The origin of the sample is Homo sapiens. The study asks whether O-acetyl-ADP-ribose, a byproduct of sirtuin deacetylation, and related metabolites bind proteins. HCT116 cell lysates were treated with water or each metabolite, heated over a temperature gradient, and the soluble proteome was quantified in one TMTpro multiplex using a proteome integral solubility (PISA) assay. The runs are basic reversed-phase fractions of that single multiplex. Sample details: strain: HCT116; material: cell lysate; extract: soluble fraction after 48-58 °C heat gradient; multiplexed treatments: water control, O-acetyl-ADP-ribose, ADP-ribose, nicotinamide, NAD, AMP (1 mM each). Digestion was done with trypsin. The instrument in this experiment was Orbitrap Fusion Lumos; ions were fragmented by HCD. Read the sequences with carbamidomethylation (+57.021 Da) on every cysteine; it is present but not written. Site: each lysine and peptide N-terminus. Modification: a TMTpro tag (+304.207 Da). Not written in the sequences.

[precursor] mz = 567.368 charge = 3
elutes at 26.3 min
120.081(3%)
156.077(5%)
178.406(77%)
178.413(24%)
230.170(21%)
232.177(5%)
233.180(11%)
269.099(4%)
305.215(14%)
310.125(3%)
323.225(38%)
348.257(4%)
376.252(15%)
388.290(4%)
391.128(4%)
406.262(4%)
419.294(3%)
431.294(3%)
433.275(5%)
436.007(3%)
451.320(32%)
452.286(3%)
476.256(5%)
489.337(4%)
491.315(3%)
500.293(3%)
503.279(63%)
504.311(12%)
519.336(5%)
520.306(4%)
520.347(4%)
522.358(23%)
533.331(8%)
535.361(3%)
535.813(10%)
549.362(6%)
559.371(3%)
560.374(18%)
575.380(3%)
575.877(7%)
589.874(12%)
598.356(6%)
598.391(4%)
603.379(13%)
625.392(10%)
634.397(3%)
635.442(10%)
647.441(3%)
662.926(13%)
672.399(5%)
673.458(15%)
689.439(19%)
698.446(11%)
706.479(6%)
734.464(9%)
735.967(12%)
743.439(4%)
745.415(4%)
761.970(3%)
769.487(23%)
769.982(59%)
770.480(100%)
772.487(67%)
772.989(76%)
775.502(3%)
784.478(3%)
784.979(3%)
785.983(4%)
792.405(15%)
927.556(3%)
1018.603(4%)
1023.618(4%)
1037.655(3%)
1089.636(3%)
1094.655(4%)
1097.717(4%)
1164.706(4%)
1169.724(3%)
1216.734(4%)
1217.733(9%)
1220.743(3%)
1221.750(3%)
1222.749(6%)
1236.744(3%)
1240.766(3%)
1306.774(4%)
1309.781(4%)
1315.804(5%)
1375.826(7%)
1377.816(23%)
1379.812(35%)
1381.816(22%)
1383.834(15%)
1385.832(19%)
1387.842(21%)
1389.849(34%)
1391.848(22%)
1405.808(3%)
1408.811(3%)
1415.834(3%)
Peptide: QKEALAK
Match confidence: probable
Could also be: n/a
Formula: C58[13C]21H137N13[15N]6O20
Theoretical neutral mass: 1699.0814 Da
Matched intensity: 9%
Bond coverage: 5 of 6
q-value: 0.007
Neutral mass: 1699.082 Da
Residues whose order the peaks leave open: K2-E3
Fragment annotation: 305.215 [cleaved tag] | 433.275 [b1] | 451.320 [y1] | 522.358 [y2] | 533.331 [b4^2] | 589.874 [b5^2] | 625.392 [b6^2] | 635.442 [y3] | 706.479 [y4]